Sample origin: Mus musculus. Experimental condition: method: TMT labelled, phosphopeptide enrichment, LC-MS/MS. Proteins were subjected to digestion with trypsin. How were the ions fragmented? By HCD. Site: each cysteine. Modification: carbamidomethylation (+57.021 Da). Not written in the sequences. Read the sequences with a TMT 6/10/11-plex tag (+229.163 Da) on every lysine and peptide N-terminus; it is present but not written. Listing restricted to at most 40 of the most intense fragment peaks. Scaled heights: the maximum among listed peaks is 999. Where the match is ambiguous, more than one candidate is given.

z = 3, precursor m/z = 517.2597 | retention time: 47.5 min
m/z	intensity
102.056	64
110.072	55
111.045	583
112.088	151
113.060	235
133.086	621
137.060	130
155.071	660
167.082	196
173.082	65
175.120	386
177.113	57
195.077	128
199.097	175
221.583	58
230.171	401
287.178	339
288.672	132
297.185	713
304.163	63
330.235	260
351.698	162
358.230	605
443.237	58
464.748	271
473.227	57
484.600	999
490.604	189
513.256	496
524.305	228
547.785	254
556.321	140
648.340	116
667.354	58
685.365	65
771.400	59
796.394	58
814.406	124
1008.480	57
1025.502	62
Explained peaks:
175.120	y1 +R
304.163	y2 +E
287.178	y4(2+) +LR
351.698	y5(2+) +E
464.748	y7(2+) +PE
358.230	b1 +Q
443.237	y3-17
556.321	y4-17
685.365	y5-17
814.406	y6-17
547.785	y9-98(2+)
524.305	b3-98
330.235	a1
484.600	parent-98(3+)
102.056	E immonium
112.088	R-17 immonium
230.171	tag ion
Interpretation: QPS[Phospho]PEELRER (0.99)
Calculated monoisotopic mass: 1548.7500 Da
Precursor mass error: +4.7 ppm
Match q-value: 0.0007
Measured neutral mass: 1548.757 Da
Stretches of unproven order: P2-S3, P4-E5, L7-R8